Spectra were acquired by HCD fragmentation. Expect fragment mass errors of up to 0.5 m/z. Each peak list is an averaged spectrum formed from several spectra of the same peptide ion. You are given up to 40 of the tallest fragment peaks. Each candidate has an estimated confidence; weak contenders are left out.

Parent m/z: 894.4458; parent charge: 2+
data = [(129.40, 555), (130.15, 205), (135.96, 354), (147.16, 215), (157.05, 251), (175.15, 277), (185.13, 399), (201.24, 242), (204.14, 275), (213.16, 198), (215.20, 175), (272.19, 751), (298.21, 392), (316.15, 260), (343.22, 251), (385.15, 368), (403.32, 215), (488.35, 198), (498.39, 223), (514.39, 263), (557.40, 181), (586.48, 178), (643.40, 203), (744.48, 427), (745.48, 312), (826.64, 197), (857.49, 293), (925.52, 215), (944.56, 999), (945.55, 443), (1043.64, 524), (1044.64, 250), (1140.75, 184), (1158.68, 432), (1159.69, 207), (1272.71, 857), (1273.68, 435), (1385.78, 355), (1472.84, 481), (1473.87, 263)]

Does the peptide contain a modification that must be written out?
The answer is no.

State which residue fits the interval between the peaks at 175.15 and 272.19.
Measured gap 97.04 versus residue mass 97.05: a match to proline (P).

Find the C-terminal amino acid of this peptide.
Arginine, i.e. R.

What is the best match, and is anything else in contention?
- SPMSLNDVSITELEPR - 0.99

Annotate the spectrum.
y1 at 175.15; y2 at 272.19; y4 at 514.39; y5 at 643.40; y6 at 744.48; y7 at 857.49; y8 at 944.56; y9 at 1043.64; y10 at 1158.68; y11 at 1272.71; y12 at 1385.78; y13 at 1472.84; b2 at 185.13; b3 at 316.15; b4 at 403.32; b3-H2O at 298.21; b4-H2O at 385.15; b5-H2O at 498.39; a5 at 488.35; a2 or y1-H2O at 157.05; y8 M+1 at 945.55; y10 M+1 at 1159.69; y11 M+1 at 1273.68; y13 M+1 at 1473.87